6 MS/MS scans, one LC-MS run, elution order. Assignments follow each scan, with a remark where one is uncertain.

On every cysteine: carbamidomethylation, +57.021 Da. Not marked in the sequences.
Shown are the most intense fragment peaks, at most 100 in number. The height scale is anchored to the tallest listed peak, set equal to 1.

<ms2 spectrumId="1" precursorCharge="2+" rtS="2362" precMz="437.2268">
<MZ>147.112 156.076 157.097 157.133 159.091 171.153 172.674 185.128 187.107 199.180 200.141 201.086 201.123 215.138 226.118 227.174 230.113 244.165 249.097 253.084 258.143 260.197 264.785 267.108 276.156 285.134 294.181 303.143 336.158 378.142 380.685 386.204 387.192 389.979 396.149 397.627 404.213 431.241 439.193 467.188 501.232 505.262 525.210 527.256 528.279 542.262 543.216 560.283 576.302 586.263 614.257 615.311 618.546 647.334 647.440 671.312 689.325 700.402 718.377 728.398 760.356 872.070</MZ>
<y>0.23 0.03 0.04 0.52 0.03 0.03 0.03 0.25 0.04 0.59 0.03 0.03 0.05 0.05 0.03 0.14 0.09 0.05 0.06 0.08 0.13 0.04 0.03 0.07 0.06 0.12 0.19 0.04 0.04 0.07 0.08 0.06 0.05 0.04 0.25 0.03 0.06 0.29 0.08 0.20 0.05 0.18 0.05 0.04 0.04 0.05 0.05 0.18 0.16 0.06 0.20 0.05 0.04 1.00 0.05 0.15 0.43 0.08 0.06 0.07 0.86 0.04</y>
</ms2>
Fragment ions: 147.112 (y1), 294.181 (y2), 431.241 (y3), 560.283 (y4), 689.325 (y5), 760.356 (y6), 380.685 (y6++), 185.128 (b2), 671.312 (y5-H2O), 336.158 (y5-H2O++), 157.133 (a2), 378.142 (internal EEH-H2O), 396.149 (internal EEH), 467.188 (internal AEEH), 543.216 (internal EEHF)
Best hit: LAEEHFK
P(correct): 0.99
Alternatives: none found

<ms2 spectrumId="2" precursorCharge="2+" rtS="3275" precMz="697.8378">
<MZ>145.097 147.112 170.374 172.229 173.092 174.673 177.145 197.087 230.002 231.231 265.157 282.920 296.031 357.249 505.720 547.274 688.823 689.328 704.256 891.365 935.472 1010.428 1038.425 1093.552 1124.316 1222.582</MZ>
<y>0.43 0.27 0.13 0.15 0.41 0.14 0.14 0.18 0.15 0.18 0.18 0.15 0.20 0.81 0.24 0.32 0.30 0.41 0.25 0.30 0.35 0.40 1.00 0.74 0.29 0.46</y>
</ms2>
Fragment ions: -
Best hit: not identified

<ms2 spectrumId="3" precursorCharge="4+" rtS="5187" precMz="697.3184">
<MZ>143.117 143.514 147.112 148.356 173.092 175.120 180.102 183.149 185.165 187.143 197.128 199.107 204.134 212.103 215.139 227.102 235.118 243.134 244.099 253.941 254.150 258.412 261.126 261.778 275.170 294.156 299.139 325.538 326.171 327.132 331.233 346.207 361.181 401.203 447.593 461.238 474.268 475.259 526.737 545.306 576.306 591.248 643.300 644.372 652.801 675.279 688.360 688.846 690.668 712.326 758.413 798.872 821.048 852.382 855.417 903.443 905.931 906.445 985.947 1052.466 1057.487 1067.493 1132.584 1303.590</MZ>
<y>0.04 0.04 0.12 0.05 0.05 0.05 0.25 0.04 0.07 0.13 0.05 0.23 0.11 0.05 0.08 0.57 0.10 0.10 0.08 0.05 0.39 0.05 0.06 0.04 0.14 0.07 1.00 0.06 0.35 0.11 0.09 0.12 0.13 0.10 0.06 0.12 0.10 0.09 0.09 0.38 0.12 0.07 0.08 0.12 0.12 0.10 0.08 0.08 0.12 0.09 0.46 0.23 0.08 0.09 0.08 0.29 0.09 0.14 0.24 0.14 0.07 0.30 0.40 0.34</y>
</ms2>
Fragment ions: 147.112 (y1), 204.134 (y2), 275.170 (y3), 346.207 (y4), 475.259 (y5), 576.306 (y6), 1303.590 (y13), 798.872 (y16++), 855.417 (y17++), 905.931 (y18++), 985.947 (y19++), 1067.493 (y20++), 327.132 (b2), 361.181 (y7-H2O++), 1052.466 (y11-NH3), 526.737 (y11-NH3++), 643.300 (y13-H2O++), 712.326 (y14-NH3++), 299.139 (a2), 294.156 (internal GVH), 326.171 (internal PEV)
Best hit: YYPEVYCTLGVHPHDGGTYTEAAGK as its M+1 isotope
P(correct): 0.99
Alternatives: none found

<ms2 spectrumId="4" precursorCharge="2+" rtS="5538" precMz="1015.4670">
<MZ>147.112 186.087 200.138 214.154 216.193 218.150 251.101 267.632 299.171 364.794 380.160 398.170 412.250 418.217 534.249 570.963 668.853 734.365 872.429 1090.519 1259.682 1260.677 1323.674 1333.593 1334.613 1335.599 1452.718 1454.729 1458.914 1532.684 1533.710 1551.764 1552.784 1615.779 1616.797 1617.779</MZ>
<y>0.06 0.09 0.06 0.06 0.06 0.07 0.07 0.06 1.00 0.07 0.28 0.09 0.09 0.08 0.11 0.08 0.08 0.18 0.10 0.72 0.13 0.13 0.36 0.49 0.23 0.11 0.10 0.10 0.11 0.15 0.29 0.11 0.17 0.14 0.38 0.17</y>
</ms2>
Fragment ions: 534.249 (y4), 734.365 (y6), 1090.519 (y9), 1333.593 (y12), 1532.684 (y14), 398.170 (b3), 380.160 (b3-H2O), 299.171 (internal VAQ)
Best hit: FSYVAQGGEPCVTVCAQR as its M+1 isotope
P(correct): 0.90
Alternatives: none found

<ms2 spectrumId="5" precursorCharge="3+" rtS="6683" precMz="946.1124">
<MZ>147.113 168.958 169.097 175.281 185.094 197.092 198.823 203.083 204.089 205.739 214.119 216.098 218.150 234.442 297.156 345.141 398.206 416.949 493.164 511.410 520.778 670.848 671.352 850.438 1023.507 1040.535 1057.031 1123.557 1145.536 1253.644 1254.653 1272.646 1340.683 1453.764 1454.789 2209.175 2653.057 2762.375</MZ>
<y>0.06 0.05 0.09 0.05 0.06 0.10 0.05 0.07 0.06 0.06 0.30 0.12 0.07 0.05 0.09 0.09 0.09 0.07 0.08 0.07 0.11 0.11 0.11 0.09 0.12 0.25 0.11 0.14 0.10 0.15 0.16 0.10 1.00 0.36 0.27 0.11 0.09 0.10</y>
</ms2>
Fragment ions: 147.113 (y1), 218.150 (y2), 1040.535 (y9), 520.778 (y9++), 1253.644 (y12), 1340.683 (y13), 670.848 (y13++), 1453.764 (y14), 850.438 (y16++), 214.119 (b2), 1023.507 (y9-NH3), 197.092 (b2-NH3), 297.156 (b3-H2O), 398.206 (b4-H2O), 216.098 (internal NT), 345.141 (internal TNE), 671.352 (y13++ isotope), 1254.653 (y12 isotope)
Best hit: VNTTNEMDTEM[+15.9949]VISGGVTQHVEDLAK as its M+2 isotope
P(correct): 0.70
Alternatives: VNTTNEM[+15.9949]DTEMVISGGVTQHVEDLAK as its M+2 isotope, 0.15
These differ only in where the modification sits.

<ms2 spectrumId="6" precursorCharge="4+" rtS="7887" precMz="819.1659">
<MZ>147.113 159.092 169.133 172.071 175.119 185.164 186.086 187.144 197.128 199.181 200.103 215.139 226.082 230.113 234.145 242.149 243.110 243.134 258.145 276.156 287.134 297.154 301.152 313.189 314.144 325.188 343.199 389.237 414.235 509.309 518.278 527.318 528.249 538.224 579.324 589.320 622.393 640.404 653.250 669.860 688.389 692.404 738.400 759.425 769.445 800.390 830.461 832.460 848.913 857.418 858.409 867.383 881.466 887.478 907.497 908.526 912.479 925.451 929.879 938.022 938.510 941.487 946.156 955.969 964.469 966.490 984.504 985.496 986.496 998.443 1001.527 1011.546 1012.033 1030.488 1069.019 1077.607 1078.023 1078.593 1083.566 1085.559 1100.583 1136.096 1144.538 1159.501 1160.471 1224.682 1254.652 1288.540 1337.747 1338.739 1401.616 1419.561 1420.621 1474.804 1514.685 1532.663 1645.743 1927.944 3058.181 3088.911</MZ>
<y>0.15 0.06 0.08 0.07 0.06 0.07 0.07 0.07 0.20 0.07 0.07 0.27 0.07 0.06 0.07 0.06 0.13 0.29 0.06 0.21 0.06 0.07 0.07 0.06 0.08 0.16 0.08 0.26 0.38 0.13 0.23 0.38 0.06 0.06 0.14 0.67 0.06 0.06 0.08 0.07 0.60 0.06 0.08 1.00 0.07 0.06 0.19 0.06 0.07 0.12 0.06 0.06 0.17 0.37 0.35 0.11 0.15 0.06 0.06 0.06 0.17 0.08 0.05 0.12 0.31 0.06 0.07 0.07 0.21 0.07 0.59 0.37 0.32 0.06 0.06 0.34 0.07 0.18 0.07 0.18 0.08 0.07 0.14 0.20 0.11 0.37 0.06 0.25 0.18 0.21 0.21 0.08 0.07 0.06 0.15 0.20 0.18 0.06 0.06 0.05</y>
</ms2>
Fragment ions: 147.113 (y1), 276.156 (y2), 389.237 (y3), 518.278 (y4), 589.320 (y5), 688.389 (y6), 759.425 (y7), 830.461 (y8), 887.478 (y9), 1001.527 (y10), 1100.583 (y11), 215.139 (b2), 343.199 (b3), 414.235 (b4), 527.318 (b5), 640.404 (b6), 769.445 (b7), 857.418 (b15++), 1927.944 (b17), 964.469 (b17++), 258.145 (y2-H2O), 984.504 (y10-NH3), 1083.566 (y11-NH3), 197.128 (b2-H2O), 325.188 (b3-H2O), 509.309 (b5-H2O), 622.393 (b6-H2O), 848.913 (b15-NH3++), 1078.023 (b19-NH3++), 187.144 (a2), 172.071 (internal NG), 200.103 (internal QA), 230.113 (internal TQ), 242.149 (internal AAV), 243.110 (internal NGA), 243.134 (internal LE), 301.152 (internal TQA), 313.189 (internal QAL), 314.144 (internal NGAA)
Best hit: LTQALLEYETIDGHEVDMLVNGAAVAEIEK as its M+2 isotope
P(correct): 0.99
Alternatives: none found

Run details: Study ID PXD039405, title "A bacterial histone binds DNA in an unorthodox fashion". The study tests whether the histone-fold protein Bd0055 is an abundant chromatin component in the predatory bacterium Bdellovibrio bacteriovorus. Label-free proteomics was done on whole cell extracts of attack-phase cells and on sucrose-gradient fractions (soluble top fraction versus nucleoid fraction) to measure protein abundance and nucleoid enrichment. This deposit holds whole cell extract runs and top-fraction runs, each in duplicate. Protease: trypsin. Peptide fragmentation: HCD.